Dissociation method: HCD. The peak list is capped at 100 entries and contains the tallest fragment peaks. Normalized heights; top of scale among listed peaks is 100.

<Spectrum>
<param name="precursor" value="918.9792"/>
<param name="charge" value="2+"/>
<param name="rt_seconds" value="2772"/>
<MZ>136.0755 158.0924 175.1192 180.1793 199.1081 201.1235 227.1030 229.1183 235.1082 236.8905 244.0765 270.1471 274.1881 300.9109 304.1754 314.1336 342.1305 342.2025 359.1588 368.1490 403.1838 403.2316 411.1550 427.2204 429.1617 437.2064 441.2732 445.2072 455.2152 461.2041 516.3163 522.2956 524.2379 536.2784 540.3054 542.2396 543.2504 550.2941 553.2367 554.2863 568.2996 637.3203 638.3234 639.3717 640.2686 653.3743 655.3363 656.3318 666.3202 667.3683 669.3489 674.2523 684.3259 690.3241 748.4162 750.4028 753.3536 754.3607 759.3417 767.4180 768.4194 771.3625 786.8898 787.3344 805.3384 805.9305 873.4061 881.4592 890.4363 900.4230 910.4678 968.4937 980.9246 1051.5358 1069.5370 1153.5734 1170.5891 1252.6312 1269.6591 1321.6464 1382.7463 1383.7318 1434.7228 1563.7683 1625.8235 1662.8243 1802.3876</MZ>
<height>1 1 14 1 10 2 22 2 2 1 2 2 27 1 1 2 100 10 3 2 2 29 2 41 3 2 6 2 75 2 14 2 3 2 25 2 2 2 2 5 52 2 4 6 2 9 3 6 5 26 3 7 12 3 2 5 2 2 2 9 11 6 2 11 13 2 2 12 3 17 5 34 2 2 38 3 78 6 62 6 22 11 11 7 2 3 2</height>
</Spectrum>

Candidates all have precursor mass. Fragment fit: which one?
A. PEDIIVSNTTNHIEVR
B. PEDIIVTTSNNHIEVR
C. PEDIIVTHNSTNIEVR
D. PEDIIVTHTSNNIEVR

B, i.e. PEDIIVTTSNNHIEVR. Matched b and y fragment ions: 20 for A, 24 for B, 20 for C and 20 for D.

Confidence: very high, 99%
Peak labels: 342.1305: b3 | 1170.5891: y10 | 455.2152: b4 | 1269.6591: y11 | 568.2996: b5 | 427.2204: a4 | 1069.5370: y9 | 968.4937: y8 | 403.2316: y3 | 274.1881: y2 | 667.3683: b6 | 540.3054: a5 | 227.1030: b2 | 1382.7463: y12 | 175.1192: y1 | 516.3163: y4 | 881.4592: y7 | 1434.7228: b13 | 768.4194: b7 | 199.1081: a2 | 342.2025: internal-DII | 653.3743: y5 | 767.4180: y6 | 1563.7683: b14 | 1252.6312: y11-NH3 | 639.3717: a6 | 441.2732: internal-DIIV | 1321.6464: b12 | 750.4028: b7-H2O | 910.4678: precursor-NH3²⁺ | 1662.8243: b15 | 748.4162: y13²⁺ | 201.1235: internal-VT | 437.2064: b4-H2O | 229.1183: internal-DI | 550.2941: b5-H2O | 1051.5358: y9-H2O | 805.9305: y14²⁺ | 314.1336: a3 | 158.0924: y1-NH3